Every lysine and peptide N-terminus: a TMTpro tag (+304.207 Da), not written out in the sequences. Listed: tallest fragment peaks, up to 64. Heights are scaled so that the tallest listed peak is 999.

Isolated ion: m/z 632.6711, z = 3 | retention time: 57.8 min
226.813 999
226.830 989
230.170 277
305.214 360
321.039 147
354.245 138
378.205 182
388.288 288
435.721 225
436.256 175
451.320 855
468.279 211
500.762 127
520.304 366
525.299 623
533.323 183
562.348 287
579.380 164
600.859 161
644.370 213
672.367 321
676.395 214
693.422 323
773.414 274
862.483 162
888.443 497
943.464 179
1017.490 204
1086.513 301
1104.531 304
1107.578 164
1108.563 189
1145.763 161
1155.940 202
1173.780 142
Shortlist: {"YGFTDESVNQK": "confident"}
Mods: only the fixed ones
Calculated mass: 1894.9922 Da
Mass error: -0.4 ppm
Matched intensity: 46%
Backbone bonds with an ion: 9 of 10
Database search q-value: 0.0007
Neutral mass: 1894.991 Da
Assigned peaks: 305.21: intact tag, 451.32: y1, 468.28: b1, 525.30: b2, 562.35: y2-NH3, 579.38: y2, 644.37: a3, 672.37: b3, 676.40: y3-NH3, 693.42: y3, 773.41: b4, 888.44: b5, 1017.49: b6, 1086.51: b7-H2O

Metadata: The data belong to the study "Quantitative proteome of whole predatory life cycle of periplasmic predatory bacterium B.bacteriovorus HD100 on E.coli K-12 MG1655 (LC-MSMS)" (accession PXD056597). Sample organism: Bdellovibrio bacteriovorus HD100. The sample: strain: HD100 and K-12 MG1655; material: cell pellet; genotype: wild type; medium: Ca/HEPES buffer. Digested with trypsin. Mass spectrometer: Orbitrap Fusion Lumos.